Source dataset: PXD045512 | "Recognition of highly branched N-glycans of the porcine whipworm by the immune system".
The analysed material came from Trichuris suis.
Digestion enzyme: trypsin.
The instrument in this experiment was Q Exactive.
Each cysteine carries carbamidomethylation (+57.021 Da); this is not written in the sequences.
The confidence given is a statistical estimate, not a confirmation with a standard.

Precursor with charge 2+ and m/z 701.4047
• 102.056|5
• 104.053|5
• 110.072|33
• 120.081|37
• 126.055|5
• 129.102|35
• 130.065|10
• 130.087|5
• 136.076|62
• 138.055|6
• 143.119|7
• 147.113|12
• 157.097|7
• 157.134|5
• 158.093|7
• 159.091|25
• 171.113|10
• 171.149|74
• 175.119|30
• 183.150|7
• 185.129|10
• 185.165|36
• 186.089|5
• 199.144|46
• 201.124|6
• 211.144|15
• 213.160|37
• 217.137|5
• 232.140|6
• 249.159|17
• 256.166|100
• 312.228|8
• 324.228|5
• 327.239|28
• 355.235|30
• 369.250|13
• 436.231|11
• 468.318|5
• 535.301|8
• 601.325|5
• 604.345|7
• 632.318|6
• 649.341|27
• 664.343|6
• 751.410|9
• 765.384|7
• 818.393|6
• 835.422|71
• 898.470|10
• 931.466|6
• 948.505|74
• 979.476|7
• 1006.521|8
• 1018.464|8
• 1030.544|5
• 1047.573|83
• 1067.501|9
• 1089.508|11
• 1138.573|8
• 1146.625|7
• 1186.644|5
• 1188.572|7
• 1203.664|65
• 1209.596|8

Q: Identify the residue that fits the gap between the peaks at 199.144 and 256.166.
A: Measured gap 57.022 versus residue mass 57.021: a match to glycine (G).

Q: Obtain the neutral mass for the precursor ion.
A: The expression (m/z − 1.00728) × 2 evaluates to 1400.795 Da.

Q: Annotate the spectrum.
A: 175.119: y1 +R | 436.231: y3 +FN | 535.301: y4 +V | 649.341: y5 +N | 835.422: y6 +W | 948.505: y7 +L | 1047.573: y8 +V | 1203.664: y10 +GV | 199.144: b2 +VV | 256.166: b3 +G | 355.235: b4 +V | 158.093: y1-NH3 | 632.318: y5-NH3 | 818.393: y6-NH3 | 1030.544: y8-NH3 | 1186.644: y10-NH3 | 171.149: a2 | 327.239: a4 | 129.102: int. VG-CO | 157.097: int. VG | 185.165: int. VL-CO | 213.160: int. VL | 312.228: int. VVL | 369.250: int. GVVL | 120.081: imm F | 159.091: imm W

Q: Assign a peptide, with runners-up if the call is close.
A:
  VVGVVLWNVFNR [secure]

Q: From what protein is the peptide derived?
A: Pyridine nucleotide-disulfide oxidoreductase (M514_04993, A0A085NNW7), residues 588 to 599 (shared; other genes: 1).